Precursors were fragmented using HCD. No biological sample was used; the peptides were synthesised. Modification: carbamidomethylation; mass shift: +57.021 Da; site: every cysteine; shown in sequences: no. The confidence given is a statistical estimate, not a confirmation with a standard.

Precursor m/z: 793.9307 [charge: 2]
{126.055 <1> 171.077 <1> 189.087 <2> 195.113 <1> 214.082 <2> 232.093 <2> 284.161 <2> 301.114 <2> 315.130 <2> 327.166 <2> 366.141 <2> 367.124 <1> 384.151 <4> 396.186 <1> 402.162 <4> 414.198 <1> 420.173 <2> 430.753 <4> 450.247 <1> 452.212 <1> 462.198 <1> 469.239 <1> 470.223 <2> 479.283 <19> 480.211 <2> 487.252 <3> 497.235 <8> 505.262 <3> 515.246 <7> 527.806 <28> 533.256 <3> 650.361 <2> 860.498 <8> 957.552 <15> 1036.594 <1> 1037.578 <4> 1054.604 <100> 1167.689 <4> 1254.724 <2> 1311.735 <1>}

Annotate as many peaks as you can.
450.247  y(4)
650.361  y(6)
860.498  y(8)
430.753  y(8)²⁺
957.552  y(9)
479.283  y(9)²⁺
1054.604  y(10)
527.806  y(10)²⁺
1167.689  y(11)
1254.724  y(12)
1311.735  y(13)
189.087  b(2)
420.173  b(5)
533.256  b(6)
1036.594  y(10)-H2O
1037.578  y(10)-NH3
171.077  b(2)-H2O
315.130  b(4)-H2O
402.162  b(5)-H2O
515.246  b(6)-H2O
505.262  a(6)
195.113  int(PP)
214.082  int(SSG-H2O)
232.093  int(SSG)

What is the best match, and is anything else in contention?
TSSGSLPPPLSLFGAR
Match confidence: 99%